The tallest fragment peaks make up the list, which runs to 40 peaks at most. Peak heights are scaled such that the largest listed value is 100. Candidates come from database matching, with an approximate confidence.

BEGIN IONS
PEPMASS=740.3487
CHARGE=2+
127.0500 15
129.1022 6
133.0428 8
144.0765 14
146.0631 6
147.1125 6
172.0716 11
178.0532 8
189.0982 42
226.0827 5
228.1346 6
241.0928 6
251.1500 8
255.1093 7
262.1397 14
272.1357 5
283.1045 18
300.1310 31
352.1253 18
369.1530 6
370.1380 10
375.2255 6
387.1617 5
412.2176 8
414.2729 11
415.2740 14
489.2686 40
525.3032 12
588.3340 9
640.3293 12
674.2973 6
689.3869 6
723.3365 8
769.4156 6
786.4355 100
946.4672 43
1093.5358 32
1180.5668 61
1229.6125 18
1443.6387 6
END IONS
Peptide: [+57.0215]-NQSFC[+57.0215]PTVNLDK - 85%
Modifications: carbamidomethylation on the N-terminus and carbamidomethylation on C5 | Molecular formula: C62H98N18O22S | Calculated monoisotopic mass: 1478.6824 Da | Matched intensity: 73% | Bonds covered: 11 of 11 | Taxon: Mus musculus | Precursor neutral mass: 1478.683 Da | Order taken from the database: none
Identified fragments: 129.1022 [y1-H2O] | 133.0428 [immonium C(cam)] | 144.0765 [a1] | 147.1125 [y1] | 172.0716 [b1] | 228.1346 [int. NL] | 262.1397 [y2] | 272.1357 [a2] | 283.1045 [b2-NH3] | 300.1310 [b2] | 369.1530 [b3-H2O] | 370.1380 [b3-NH3] | 375.2255 [y3] | 387.1617 [b3] | 412.2176 [int. PTVN] | 489.2686 [y4] | 525.3032 [int. PTVNL] | 588.3340 [y5] | 640.3293 [int. PTVNLD] | 689.3869 [y6] | 769.4156 [y7-NH3] | 786.4355 [y7] | 946.4672 [y8] | 1093.5358 [y9] | 1180.5668 [y10]

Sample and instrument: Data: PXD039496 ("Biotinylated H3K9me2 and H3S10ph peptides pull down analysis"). Material from Mus musculus was analysed. Conditions of this sample: strain: EGFP-SSC cell line; material: spermatogonial stem cell lysate; treatment: H3S10ph peptide bait; time: 48 h differentiation co-culture; extract: biotin-streptavidin peptide pull-down, on-bead digest. Digestion of the proteins employed trypsin. The spectra were recorded on Orbitrap Fusion Lumos. These are deconvoluted peaks, so an ion of higher charge, the precursor included, can appear at its 1+ m/z.